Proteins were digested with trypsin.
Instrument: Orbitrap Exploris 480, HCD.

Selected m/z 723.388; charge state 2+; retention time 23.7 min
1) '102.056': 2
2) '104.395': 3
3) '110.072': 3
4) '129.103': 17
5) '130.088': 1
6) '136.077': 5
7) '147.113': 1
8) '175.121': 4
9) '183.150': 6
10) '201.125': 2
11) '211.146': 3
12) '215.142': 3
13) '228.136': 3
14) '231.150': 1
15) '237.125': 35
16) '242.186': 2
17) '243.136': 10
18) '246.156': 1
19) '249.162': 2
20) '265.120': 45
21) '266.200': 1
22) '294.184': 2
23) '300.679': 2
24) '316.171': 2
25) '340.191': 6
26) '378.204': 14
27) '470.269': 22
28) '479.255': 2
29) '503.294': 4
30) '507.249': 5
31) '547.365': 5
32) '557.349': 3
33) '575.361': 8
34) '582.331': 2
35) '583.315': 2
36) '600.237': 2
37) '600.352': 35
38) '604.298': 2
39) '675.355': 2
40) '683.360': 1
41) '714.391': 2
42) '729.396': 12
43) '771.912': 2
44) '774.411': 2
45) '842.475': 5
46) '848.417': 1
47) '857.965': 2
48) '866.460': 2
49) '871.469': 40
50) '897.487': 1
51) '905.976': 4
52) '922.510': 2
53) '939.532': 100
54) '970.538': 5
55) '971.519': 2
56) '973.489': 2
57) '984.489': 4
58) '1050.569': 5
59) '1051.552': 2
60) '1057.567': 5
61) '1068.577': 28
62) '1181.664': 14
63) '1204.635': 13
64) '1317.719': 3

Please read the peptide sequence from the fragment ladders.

Given a precursor m/z of 723.388 and a charge of 2+, the neutral mass equals 1444.761 Da.

y series, reading in from the C-terminus, initial value water plus a proton (19.018):
y1 175.121: +156.103 = R
y2 246.156: +71.035 = A
y 503.294: +257.138 = a gap consistent with E + K, or R + T
y 600.352: +97.058 = P
y 729.396: +129.044 = E
y 842.475: +113.079 = L/I
y 939.532: +97.057 = P
y 1068.577: +129.045 = E
y 1181.664: +113.087 = L/I
Taking the last y ion from MH+ leaves 264.10 = a gap consistent with T + Y

Reading the b ions from the N-terminus, with a proton (1.007) as the start:
b2 265.120: +264.113 = a gap consistent with T + Y
b3 378.204: +113.084 = L/I
b4 507.249: +129.045 = E
b5 604.298: +97.049 = P

So far the sequence reads (264.113 Da)LEPLEP(257.138 Da)AR, with masses in place of the unread parts. Read L as L or I.

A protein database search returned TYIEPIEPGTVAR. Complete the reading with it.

The gap of 264.113 is TY, calculated 264.111.
The gap of 257.138 is GTV, calculated 257.138.
The peptide's calculated mass is 1444.756 Da.

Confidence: near certain, 99%
Fragment annotation: immonium E 102.056, immonium Y 136.077, y1 175.121, int PI-CO 183.150, int TV 201.125, int PI 211.146, int IE-CO 215.142, a2 237.125, int IE 243.136, y2 246.156, b2 265.120, y6++ 300.679, int IEP 340.191, b3 378.204, y9++ 470.269, a4 479.255, y5 503.294, b4 507.249, y6-H2O 582.331, y6-NH3 583.315, y6 600.352, b5 604.298, prec-H2O++ 714.391, y7 729.396, y8 842.475, y9-NH3 922.510, y9 939.532, y10-H2O 1050.569, y10-NH3 1051.552, y10 1068.577, y11 1181.664